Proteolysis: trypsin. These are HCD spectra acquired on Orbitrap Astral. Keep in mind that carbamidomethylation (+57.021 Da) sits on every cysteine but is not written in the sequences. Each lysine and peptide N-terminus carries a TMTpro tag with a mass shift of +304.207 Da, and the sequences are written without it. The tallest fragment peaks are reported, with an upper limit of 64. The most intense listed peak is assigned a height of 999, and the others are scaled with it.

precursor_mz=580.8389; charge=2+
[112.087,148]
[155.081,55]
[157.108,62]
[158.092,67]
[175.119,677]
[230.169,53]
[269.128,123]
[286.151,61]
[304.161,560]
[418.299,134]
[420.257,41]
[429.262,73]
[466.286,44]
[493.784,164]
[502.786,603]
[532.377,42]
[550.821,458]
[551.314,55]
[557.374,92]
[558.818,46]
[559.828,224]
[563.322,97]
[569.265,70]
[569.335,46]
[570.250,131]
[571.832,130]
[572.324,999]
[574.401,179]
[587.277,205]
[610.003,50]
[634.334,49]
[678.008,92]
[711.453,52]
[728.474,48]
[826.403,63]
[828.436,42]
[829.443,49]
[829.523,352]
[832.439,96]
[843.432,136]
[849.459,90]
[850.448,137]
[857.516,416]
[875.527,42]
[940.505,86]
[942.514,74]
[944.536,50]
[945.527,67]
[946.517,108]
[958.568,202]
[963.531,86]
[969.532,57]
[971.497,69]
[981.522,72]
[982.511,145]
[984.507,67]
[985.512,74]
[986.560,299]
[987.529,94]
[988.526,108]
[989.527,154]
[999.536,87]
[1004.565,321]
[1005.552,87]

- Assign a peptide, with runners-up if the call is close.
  {"LRPGEER": "good"}

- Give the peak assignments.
  - 175.119: y1
- 304.161: y2
- 587.277: y5
- 418.299: b1
- 574.401: b2
- 728.474: b4
- 857.516: b5
- 429.262: b5(2+)
- 986.560: b6
- 493.784: b6(2+)
- 157.108: y1-H2O
- 158.092: y1-NH3
- 286.151: y2-H2O
- 569.265: y5-H2O
- 570.250: y5-NH3
- 557.374: b2-NH3
- 711.453: b4-NH3
- 420.257: b5-H2O(2+)
- 969.532: b6-NH3
- 829.523: a5
- 958.568: a6
- 571.832: parent-H2O(2+)
- 572.324: parent-NH3(2+)
- 155.081: int. PG
- 112.087: R-NH3 immonium

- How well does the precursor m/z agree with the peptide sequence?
  Calculated m/z 580.8390 implies an error of -0.1 ppm.

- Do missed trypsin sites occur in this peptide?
  There are none.

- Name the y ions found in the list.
  y1, y2 and y5.

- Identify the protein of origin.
  Integrin beta-4 (ITGB4, P16144), residues 110 to 116.